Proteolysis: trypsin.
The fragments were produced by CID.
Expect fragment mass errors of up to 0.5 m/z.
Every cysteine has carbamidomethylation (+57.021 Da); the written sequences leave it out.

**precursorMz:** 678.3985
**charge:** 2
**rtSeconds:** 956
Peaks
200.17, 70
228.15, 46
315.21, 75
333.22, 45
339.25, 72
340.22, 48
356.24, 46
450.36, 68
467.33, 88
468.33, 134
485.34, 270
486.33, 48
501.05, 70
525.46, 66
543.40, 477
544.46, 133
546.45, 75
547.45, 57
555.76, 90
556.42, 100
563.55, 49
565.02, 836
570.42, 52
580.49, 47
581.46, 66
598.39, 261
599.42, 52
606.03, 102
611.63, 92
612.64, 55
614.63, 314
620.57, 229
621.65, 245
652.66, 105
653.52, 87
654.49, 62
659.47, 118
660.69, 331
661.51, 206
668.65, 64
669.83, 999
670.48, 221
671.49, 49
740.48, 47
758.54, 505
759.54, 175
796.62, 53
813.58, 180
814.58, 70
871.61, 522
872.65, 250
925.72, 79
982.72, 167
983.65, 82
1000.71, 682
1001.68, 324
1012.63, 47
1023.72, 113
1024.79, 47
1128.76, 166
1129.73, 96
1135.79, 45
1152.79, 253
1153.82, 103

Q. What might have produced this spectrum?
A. NLKEISKPIEGK
Assignment confidence: 0.99

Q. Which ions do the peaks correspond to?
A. 333.22 y3+, 543.40 y5+, 758.54 y7+, 871.61 y8+, 1000.71 y9+, 501.05 y9++, 1128.76 y10+, 565.02 y10++, 621.65 y11++, 228.15 b2+, 356.24 b3+, 485.34 b4+, 598.39 b5+, 813.58 b7+, 1023.72 b9+, 1152.79 b10+, 315.21 y3-H2O+, 525.46 y5-H2O+, 740.48 y7-H2O+, 982.72 y9-H2O+, 339.25 b3-NH3+, 467.33 b4-H2O+, 468.33 b4-NH3+, 580.49 b5-H2O+, 581.46 b5-NH3+, 796.62 b7-NH3+, 1135.79 b10-NH3+, 200.17 a2+, 570.42 a5+, 669.83 precursor-H2O++, 486.33 b4+ isotope, 544.46 y5+ isotope, 599.42 b5+ isotope, 759.54 y7+ isotope, 814.58 b7+ isotope, 872.65 y8+ isotope, 1001.68 y9+ isotope, 1024.79 b9+ isotope, 1129.73 y10+ isotope, 1153.82 b10+ isotope

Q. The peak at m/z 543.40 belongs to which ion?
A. m/z 543.40 is y5+: the last 5 residues (PIEGK), charge 1+.

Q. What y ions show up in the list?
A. y3, y5, y7, y8, y9, y10 and y11.